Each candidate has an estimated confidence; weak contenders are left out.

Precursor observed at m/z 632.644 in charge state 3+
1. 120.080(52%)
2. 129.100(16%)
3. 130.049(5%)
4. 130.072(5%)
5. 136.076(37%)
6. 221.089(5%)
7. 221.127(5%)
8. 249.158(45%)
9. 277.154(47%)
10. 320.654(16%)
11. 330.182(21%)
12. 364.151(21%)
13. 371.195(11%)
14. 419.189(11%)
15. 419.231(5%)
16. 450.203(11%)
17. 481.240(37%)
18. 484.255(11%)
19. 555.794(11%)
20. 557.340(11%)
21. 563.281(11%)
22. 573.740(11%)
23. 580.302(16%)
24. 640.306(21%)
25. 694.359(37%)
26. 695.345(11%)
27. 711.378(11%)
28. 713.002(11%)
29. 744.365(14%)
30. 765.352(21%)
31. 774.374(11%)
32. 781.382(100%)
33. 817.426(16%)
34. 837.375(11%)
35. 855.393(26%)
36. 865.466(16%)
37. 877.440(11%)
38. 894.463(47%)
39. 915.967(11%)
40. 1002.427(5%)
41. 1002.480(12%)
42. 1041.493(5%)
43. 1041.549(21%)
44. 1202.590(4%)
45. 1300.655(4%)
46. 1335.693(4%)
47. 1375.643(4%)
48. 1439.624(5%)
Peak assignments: 481.240 [y4] | 580.302 [y5] | 694.359 [y6] | 781.382 [y7] | 894.463 [y8] | 1041.549 [y9] | 277.154 [b2] | 640.306 [b5] | 855.393 [b7] | 1202.590 [b10] | 563.281 [y5-NH3] | 877.440 [y8-NH3] | 837.375 [b7-H2O] | 249.158 [a2] | 364.151 [internal EYA] | 450.203 [internal YASQ] | 120.080 [imm F] | 136.076 [imm Y]
Hits:
#1 YLEYASQFLSNVGNYK	99%
PTMs: none
Theoretical neutral mass: 1894.9101 Da
Matched intensity: 65%
Backbone bonds with an ion: 8 of 15
Precursor neutral mass: 1894.910 Da
Order not shown by the fragments: Y1-L2, E3-A5, S6-Q7, G13-K16

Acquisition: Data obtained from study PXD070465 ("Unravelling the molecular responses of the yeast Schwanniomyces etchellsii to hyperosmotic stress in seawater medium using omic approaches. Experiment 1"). Sample conditions: organism: Schwanniomyces etchellsii; strain: CECT 11406; material: yeast cells. Digest: trypsin. The data come from TripleTOF 6600+.